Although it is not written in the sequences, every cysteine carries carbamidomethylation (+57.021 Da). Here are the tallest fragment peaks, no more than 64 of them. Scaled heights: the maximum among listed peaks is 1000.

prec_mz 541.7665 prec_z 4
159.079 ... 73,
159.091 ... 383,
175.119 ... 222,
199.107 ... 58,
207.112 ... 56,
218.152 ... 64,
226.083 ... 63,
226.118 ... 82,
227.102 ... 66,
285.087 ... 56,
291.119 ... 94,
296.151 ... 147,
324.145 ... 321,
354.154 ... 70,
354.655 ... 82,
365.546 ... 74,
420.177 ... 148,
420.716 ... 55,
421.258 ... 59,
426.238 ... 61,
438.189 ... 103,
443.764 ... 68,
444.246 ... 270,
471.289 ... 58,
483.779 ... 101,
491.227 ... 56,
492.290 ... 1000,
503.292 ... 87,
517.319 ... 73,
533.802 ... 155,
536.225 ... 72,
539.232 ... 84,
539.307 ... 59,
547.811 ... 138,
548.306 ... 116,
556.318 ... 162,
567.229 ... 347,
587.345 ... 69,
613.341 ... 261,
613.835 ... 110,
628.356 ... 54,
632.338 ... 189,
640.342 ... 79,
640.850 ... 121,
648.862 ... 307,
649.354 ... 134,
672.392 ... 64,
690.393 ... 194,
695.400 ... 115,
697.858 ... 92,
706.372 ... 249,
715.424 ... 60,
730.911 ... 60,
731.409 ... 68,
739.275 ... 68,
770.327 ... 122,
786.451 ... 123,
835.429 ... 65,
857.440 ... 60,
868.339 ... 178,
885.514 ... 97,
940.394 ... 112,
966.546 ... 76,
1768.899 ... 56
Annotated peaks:
ion	m/z
W immonium	159.091
y1+	175.119
QP internal	226.118
a2+	296.151
b2+	324.145
b3-H2O+	420.177
b3+	438.189
y7++	443.764
y8-NH3++	483.779
y8++	492.290
y4+	517.319
a4+	539.232
y9-NH3++	547.811
y9++	556.318
b4+	567.229
y10++	613.341
y5-NH3+	628.356
y11-NH3++	640.342
y11++	648.862
y12-NH3++	697.858
y12++	706.372
b6+	868.339
y8-NH3+	966.546
Match: HWNEWDANQPQLQSVRR (very high)
Modified residues: none
Formula: C94H138N32O28
Error: +0.5 ppm
Bonds covered: 11 of 16
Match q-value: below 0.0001
Protein's organism: Mus musculus
Order not fixed by the main ion series: H1-W2, Q11-Q13, S14-R16

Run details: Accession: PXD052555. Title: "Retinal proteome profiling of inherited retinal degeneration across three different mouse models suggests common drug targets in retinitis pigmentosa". Sample origin: Mus musculus. Conditions of this sample: material: retina; genotype: Pde6b rd10 homozygous; health: retinitis pigmentosa model; time: postnatal day 38; setting: dark rearing to postnatal day 28, then cyclic light rearing for 9 days; sex: female. The sample was digested using trypsin. Fragmentation by HCD; spectra measured on Q Exactive.